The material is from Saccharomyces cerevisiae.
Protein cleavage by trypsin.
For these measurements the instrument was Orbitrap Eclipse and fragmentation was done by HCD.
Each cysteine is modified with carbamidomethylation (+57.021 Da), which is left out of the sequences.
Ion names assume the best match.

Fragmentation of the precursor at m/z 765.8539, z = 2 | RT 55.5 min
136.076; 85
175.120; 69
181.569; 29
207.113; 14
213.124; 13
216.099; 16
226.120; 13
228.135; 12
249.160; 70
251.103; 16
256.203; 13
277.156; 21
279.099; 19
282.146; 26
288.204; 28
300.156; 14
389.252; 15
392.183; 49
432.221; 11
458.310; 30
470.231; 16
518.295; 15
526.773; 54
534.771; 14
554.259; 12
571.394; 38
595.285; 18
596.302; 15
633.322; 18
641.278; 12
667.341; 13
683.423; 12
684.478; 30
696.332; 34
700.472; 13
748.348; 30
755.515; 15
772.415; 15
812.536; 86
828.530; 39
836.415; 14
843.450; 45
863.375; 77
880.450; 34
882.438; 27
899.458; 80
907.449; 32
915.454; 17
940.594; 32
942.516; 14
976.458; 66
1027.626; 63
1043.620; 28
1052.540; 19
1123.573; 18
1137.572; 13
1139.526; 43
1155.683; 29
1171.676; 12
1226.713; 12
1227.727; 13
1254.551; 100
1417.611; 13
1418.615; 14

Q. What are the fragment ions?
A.
175.120,y1
288.204,y2
389.252,y3
518.295,y4
633.322,y5
748.348,y6
863.375,y7
976.458,y8
1139.526,y9
1254.551,y10
1417.611,y11
277.156,b2
392.183,b3
249.160,a2
136.076,imm. Y
1418.615,y11 iso1

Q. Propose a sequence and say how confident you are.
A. {"LYDYLDDDETLR": 0.99}

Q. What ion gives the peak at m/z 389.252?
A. The peak at m/z 389.252 is assigned to y3, which represents the last 3 residues (TLR), charge 1+.